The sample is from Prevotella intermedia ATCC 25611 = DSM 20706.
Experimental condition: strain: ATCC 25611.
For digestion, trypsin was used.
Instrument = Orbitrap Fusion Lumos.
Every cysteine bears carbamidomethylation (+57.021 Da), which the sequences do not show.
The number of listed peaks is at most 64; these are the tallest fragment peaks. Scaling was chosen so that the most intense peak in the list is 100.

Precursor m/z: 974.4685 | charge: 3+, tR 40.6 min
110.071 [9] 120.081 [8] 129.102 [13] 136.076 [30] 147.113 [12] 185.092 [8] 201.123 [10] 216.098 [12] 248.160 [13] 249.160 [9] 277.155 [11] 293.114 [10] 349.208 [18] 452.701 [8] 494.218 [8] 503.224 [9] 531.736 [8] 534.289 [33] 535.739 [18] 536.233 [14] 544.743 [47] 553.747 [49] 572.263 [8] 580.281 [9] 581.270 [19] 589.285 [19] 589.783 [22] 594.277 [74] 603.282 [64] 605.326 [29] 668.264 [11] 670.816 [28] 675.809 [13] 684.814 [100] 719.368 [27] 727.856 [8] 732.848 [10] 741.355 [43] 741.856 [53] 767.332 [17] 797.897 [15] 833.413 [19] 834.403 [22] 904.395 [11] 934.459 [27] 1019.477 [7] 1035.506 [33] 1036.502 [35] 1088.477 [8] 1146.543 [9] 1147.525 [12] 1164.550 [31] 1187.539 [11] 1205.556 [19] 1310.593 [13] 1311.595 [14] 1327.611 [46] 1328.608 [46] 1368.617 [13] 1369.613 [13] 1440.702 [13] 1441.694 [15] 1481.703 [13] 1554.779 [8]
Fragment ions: y1+ +K (147.113), y2+ +T (248.160), y3+ +T (349.208), y5+ +GQ (534.289), y6+ +A (605.326), y7+ +N (719.368), y8+ +N (833.413), y9+ +T (934.459), y10+ +T (1035.506), y11+ +E (1164.550), y12+ +Y (1327.611), y13+ +I (1440.702), b2+ +NT (216.098), b6+ (668.264), b7+ +V (767.332), b8+ +H (904.395), b8++ (452.701), b9++ +T (503.224), b10++ +T (553.747), b11+ +V (1205.556), b11++ (603.282), b12+ +Y (1368.617), b12++ (684.814), b13+ +L (1481.703), b13++ (741.355), b14++ +I (797.897), y1-H2O+ (129.102), y11-H2O+ (1146.543), y11-NH3+ (1147.525), y12-NH3+ (1310.593), b9-H2O++ (494.218), b10-H2O+ (1088.477), b10-H2O++ (544.743), b11-H2O+ (1187.539), b11-H2O++ (594.277), b12-H2O++ (675.809), b13-NH3++ (732.848), b24-H2O++ (1328.608), internal-TV (201.123), internal-YL-CO (249.160), internal-YL (277.155), internal-YE (293.114), imm(H) (110.071), imm(Y) (136.076), b13++ 13C (741.856), y10+ 13C (1036.502), y12-NH3+ 13C (1311.595), b12+ 13C (1369.613), y13+ 13C (1441.694)
ID: NTADHEVHTTVYLIYETTNNAGQTTK
Posterior probability: 0.99
Close rivals: -
Molecular formula: C125H193N35O46
Mass error: -0.1 ppm
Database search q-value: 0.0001
Precursor neutral mass: 2920.384 Da
Order taken from the database: N1-T2, A3-E6, G22-Q23